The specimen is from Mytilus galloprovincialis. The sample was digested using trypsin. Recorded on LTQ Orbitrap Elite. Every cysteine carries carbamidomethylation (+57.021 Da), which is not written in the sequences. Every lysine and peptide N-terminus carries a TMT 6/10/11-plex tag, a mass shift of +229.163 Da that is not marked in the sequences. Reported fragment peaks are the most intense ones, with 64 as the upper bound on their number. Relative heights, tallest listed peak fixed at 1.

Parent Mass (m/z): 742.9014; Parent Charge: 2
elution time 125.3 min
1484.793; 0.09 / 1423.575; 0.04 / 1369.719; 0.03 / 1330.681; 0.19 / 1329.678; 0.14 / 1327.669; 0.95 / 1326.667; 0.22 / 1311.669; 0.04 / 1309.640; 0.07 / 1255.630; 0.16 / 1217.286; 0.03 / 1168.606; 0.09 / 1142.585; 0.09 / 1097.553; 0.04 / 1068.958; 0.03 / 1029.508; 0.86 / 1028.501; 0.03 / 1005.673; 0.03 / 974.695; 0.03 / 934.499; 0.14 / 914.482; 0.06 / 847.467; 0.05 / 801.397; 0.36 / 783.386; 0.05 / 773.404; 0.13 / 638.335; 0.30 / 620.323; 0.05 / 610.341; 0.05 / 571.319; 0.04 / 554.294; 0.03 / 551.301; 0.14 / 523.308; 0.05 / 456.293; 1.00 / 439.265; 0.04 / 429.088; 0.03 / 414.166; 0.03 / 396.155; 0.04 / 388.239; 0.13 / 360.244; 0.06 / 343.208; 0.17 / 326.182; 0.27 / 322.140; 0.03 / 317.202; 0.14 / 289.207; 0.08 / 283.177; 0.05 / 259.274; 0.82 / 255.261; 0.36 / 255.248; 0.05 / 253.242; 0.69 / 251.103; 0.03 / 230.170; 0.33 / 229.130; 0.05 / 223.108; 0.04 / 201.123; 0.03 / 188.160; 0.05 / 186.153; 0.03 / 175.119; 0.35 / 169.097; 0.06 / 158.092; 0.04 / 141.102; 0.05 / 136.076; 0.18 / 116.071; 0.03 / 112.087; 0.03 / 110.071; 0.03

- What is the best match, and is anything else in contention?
    SAYSYIDLPAR (near certain)

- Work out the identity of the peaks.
  imm(R-NH3) = 112.087, imm(Y) = 136.076, internal PA-CO = 141.102, y1-NH3 = 158.092, internal PA = 169.097, y1 = 175.119, internal YS-CO = 223.108, y2-NH3 = 229.130, cleaved tag = 230.170, internal YS = 251.103, a1 = 289.207, b1 = 317.202, internal AYS = 322.140, y3-NH3 = 326.182, y3 = 343.208, a2 = 360.244, b2 = 388.239, internal YSY-H2O = 396.155, internal YSY = 414.166, y4-NH3 = 439.265, y4 = 456.293, a3 = 523.308, b3 = 551.301, y5-NH3 = 554.294, y5 = 571.319, a4 = 610.341, b4-H2O = 620.323, b4 = 638.335, a5 = 773.404, b5-H2O = 783.386, b5 = 801.397, y7 = 847.467, b6 = 914.482, y8 = 934.499, b7 = 1029.508, y9 = 1097.553, b8 = 1142.585, y10 = 1168.606, precursor = 1484.793

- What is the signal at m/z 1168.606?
  The peak at m/z 1168.606 belongs to y10, i.e. the last 10 residues (AYSYIDLPAR), charge 1+.

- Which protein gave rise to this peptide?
  Nacre apextrin-like protein 1 (A0A0K0PV08), residues 149 to 159.